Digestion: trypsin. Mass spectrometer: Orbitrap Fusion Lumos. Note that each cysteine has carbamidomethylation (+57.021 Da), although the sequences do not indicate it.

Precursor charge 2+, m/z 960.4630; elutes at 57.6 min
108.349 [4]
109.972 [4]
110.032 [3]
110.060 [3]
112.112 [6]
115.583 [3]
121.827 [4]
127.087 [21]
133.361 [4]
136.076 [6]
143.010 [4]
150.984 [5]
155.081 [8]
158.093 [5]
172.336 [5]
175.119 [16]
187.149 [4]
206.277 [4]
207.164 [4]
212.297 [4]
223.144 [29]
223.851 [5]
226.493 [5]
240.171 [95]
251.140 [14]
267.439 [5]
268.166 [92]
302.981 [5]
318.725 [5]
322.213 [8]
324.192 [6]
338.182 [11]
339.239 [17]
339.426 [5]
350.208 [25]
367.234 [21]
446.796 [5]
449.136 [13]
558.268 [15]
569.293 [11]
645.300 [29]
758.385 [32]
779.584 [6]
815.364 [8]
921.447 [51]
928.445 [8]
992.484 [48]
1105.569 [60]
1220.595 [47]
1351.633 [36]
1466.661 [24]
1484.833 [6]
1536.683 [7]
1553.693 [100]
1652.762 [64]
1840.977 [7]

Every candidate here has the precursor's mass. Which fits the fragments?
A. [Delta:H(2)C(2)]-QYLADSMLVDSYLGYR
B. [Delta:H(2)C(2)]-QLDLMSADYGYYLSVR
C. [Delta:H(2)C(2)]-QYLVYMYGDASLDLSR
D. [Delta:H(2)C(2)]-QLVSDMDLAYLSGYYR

Choice D ([Delta:H(2)C(2)]-QLVSDMDLAYLSGYYR). b and y ion matches: 4 for A, 4 for B, 2 for C and 19 for D.

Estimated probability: 0.85
Assignments: 127.087 (a1); 136.076 (immonium Y); 155.081 (b1); 158.093 (y1-NH3); 175.119 (y1); 240.171 (a2); 251.140 (b2-NH3); 268.166 (b2); 338.182 (y2); 339.239 (a3); 350.208 (b3-NH3); 367.234 (b3); 449.136 (int. SDMD); 558.268 (y4); 569.293 (b5); 645.300 (y5); 758.385 (y6); 815.364 (b7); 921.447 (y7); 928.445 (b8); 992.484 (y8); 1105.569 (y9); 1220.595 (y10); 1351.633 (y11); 1466.661 (y12); 1553.693 (y13); 1652.762 (y14)